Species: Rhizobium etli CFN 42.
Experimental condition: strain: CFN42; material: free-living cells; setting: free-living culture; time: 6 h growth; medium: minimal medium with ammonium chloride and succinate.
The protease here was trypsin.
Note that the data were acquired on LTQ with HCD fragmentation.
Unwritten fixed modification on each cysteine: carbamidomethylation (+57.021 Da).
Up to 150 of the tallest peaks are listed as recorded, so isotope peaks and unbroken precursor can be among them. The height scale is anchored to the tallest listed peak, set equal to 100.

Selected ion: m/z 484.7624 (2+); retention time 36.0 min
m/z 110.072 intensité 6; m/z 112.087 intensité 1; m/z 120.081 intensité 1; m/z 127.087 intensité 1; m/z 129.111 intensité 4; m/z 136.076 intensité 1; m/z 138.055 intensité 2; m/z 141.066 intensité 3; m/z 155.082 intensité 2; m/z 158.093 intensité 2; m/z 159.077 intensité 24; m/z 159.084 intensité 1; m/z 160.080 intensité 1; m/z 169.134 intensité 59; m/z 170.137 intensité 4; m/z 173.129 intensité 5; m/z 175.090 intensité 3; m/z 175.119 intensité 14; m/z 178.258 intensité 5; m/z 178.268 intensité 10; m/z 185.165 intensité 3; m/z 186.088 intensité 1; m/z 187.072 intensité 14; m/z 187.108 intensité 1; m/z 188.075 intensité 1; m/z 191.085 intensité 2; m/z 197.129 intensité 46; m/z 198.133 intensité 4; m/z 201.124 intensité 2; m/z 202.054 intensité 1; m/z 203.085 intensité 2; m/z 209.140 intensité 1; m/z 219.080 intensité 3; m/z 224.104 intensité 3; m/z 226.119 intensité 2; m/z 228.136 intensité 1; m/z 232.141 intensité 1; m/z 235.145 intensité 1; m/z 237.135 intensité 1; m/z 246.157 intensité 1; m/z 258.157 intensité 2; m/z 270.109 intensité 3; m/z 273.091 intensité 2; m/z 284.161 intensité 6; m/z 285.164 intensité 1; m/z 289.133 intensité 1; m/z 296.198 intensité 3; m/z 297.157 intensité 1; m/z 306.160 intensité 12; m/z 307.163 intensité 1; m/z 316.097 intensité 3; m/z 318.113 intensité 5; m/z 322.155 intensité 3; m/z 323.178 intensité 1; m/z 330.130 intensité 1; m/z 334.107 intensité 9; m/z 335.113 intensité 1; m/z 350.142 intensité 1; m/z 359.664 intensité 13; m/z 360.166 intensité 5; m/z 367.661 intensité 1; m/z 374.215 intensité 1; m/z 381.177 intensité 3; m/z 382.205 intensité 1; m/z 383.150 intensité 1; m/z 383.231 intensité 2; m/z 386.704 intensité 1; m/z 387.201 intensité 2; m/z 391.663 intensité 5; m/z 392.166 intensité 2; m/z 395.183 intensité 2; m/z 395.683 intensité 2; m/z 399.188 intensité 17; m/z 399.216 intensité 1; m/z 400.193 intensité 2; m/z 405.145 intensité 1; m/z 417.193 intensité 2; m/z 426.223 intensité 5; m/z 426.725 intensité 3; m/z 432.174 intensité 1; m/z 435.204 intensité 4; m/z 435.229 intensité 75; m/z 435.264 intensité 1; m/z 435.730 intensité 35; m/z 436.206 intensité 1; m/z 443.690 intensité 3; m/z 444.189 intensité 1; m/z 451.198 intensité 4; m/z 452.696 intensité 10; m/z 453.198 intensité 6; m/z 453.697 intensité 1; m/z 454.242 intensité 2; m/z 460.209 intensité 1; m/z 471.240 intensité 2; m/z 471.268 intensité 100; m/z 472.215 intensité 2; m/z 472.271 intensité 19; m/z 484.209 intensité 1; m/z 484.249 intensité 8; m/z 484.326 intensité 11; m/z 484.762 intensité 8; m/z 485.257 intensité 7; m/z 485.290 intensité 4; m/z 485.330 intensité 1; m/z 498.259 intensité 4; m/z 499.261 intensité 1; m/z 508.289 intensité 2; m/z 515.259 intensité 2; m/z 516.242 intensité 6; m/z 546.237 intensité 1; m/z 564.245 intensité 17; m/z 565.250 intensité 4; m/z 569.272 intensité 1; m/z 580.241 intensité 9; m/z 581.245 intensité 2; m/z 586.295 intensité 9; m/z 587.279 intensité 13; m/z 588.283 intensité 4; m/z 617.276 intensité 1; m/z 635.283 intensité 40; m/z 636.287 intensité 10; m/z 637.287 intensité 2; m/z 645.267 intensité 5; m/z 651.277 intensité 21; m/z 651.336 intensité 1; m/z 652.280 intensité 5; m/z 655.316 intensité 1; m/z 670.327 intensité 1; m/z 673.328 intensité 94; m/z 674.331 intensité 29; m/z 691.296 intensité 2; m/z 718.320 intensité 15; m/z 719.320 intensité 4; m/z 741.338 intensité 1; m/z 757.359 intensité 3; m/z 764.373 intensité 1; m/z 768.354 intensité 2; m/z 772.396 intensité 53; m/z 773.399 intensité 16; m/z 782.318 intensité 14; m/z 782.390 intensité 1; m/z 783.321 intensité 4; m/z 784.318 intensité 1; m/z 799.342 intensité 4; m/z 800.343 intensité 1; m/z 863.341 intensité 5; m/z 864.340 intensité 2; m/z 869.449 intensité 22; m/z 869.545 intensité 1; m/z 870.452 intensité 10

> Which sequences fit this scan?
VPVSDPQAR
Reliability: confident, 99%

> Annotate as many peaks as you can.
| m/z | ion |
|---|---|
| 175.12 | y(1) |
| 246.16 | y(2) |
| 374.22 | y(3) |
| 471.27 | y(4) |
| 586.30 | y(5) |
| 673.33 | y(6) |
| 772.40 | y(7) |
| 386.70 | y(7)++ |
| 869.45 | y(8) |
| 435.23 | y(8)++ |
| 197.13 | b(2) |
| 296.20 | b(3) |
| 383.23 | b(4) |
| 498.26 | b(5) |
| 158.09 | y(1)-NH3 |
| 454.24 | y(4)-NH3 |
| 569.27 | y(5)-NH3 |
| 655.32 | y(6)-H2O |
| 426.22 | y(8)-H2O++ |
| 169.13 | a(2) |
| 484.76 | precursor++ |
| 187.11 | internal-VS |
| 226.12 | internal-PQ |
| 284.16 | internal-PVS |
| 297.16 | internal-PQA |
| 399.19 | internal-PVSD |
| 112.09 | immonium R-NH3 |
| 170.14 | a(2) isotope |
| 198.13 | b(2) isotope |
| 285.16 | internal-PVS isotope |
| 400.19 | internal-PVSD isotope |
| 426.73 | y(8)-H2O++ isotope |
| 435.73 | y(8)++ isotope |
| 472.27 | y(4) isotope |
| 499.26 | b(5) isotope |
| 674.33 | y(6) isotope |
| 773.40 | y(7) isotope |
| 870.45 | y(8) isotope |
Likely interfering peptide: DAM[Oxidation]AEEMR, 2+, precursor 484.69. Ions: b(2) 187.07, y(2) 306.16, b(3) 334.11, b(4) 405.15, y(3) 435.20, y(4) 564.25, y(5) 635.28, y(6) 782.32